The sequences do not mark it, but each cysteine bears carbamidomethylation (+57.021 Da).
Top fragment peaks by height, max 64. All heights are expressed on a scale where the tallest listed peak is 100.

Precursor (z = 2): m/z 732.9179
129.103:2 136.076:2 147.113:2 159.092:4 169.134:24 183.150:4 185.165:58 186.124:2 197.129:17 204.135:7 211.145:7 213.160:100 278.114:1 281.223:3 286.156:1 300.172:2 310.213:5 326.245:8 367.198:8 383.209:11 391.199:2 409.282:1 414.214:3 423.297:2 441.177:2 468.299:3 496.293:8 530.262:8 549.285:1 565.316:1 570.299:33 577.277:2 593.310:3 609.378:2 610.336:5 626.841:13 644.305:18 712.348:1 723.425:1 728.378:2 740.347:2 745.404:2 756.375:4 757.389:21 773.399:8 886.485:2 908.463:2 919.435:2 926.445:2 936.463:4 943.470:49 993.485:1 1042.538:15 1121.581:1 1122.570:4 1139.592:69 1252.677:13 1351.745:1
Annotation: 213.160 = b2, 1139.592 = y9, 185.165 = a2, 943.470 = y7, 570.299 = y9(2+), 169.134 = PV-CO internal, 757.389 = y6, 644.305 = y5, 197.129 = PV internal, 1042.538 = y8, 1252.677 = y10, 626.841 = y10(2+), 383.209 = PVW internal, 326.245 = b3, 367.198 = y3, 496.293 = LPVW internal, 773.399 = PVWLNY internal, 530.262 = y4, 204.135 = y2, 211.145 = LP internal, 310.213 = VLP internal, 610.336 = PVWLN internal, 159.092 = imm. W, 183.150 = LP-CO internal, 1122.570 = y9-NH3, 414.214 = WLN internal, 577.277 = WLNY internal, 391.199 = LNY internal, 441.177 = NYY internal, 136.076 = imm. Y, 926.445 = y7-NH3, 129.103 = y1-H2O, 147.113 = y1, 423.297 = b4, 186.124 = y2-H2O, 300.172 = WL internal, 278.114 = NY internal, 1351.745 = y11, 286.156 = VW internal, 409.282 = VLPV internal
Leading candidate: IVLPVWLNYYGK
Assignment confidence: 99%
PTMs: none
Monoisotopic mass: 1463.8177 Da
Precursor error: +2.4 ppm
Explained intensity: 93%
Bond coverage: 11 of 11
Stretches of unproven order: none

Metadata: Sample origin: Homo sapiens. Digest: trypsin. Tandem mass spectra were obtained by HCD.